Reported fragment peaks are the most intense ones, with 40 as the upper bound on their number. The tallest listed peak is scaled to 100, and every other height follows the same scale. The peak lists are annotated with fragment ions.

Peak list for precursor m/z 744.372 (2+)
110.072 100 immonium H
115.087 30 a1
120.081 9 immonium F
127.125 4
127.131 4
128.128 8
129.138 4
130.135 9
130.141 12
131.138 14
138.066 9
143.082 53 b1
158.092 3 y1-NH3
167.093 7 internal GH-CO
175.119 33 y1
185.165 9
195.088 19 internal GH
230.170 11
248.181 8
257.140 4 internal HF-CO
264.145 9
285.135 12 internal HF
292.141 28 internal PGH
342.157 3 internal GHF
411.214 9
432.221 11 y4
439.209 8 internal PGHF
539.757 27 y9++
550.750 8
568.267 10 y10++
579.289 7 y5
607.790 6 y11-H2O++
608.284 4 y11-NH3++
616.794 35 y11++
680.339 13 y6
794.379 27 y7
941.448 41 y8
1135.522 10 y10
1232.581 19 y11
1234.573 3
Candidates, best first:
  [Carbamyl]-VLPGHFNTFGAER	99%
Modified residues: carbamylation on the N-terminus
Intensity explained: 81%
Source protein: Acyl-coenzyme A thioesterase MBLAC2 (MBLAC2, Q68D91)
Residues: 227-239
Taxon: Homo sapiens
Neutral mass: 1486.729 Da

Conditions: Sample from Homo sapiens. Recorded for this sample: strain: U1810; material: lung cancer cell line cells; time: 32 h after transfection; method: TMT-10plex, HiRIEF, Q Exactive. The proteins were cleaved with trypsin. The experiment used HCD for fragmentation.